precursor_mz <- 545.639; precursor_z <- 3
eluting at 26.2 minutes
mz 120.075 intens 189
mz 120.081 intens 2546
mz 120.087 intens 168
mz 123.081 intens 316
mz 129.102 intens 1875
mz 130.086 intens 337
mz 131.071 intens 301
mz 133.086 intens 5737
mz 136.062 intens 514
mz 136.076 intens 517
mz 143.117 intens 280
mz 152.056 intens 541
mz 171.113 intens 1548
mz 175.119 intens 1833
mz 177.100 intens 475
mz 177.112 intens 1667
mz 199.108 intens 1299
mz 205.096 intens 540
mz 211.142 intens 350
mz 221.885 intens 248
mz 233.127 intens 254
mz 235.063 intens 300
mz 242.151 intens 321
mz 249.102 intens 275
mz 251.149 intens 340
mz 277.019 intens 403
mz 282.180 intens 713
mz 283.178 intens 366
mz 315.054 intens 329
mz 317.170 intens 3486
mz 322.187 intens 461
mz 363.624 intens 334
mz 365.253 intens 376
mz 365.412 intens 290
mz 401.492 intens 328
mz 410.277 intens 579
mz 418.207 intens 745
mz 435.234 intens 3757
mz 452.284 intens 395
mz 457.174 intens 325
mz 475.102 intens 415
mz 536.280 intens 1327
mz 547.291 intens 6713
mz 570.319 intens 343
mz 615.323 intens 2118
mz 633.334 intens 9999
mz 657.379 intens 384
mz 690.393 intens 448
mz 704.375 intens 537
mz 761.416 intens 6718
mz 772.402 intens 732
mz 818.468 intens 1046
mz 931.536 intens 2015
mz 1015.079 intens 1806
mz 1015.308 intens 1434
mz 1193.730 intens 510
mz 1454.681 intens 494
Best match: GFFKPLAIGAPTPYR
ID confidence: 0.98
Close rivals: none
Modifications: none | Molecular formula: C80H119N19O18 | Share of listed intensity explained: 49% | Bonds covered: 7 of 14 | Protein: Citrate lyase beta subunit (CCNA_03094, A0A0H3CAR4) | Observed mass: 1633.895 Da | Stretches of unproven order: G1-F2, F3-L6, A7-G9, P13-Y14
Fragment annotation: 633.334: y5 | 435.234: y3 | 317.170: y5(2+) | 120.081: imm. F | 615.323: y5-18 | 931.536: b9 | 175.119: y1 | 171.113: int. IG | 536.280: y4 | 199.108: int. PT | 418.207: y3-17 | 282.180: int. PLA | 410.277: int. KPLA | 205.096: b2 | 704.375: y6 | 136.076: imm. Y | 177.100: a2 | 690.393: b6 | 452.284: int. PLAIG | 211.142: int. PL | 242.151: int. AIG | 143.117: int. IG-28

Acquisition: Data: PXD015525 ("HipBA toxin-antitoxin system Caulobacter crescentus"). The sample analysed here came from Caulobacter vibrioides NA1000. Cells lysed by pressure disruption, TCA/acetone protein precipitation, Lys-C/trypsin digestion, SCX fractionation, Fe-IMAC phosphopeptide enrichment; nano-LC C18 reversed phase, Q Exactive data-dependent MS/MS, positive mode. Conditions of this sample: strain: NA1000; material: cells; genotype: wild type; time: exponential phase; medium: PYE; extract: SCX fraction, IMAC phosphopeptide enrichment. Peptides were generated by digestion with trypsin. The spectra come from Q Exactive, and fragmentation was by HCD.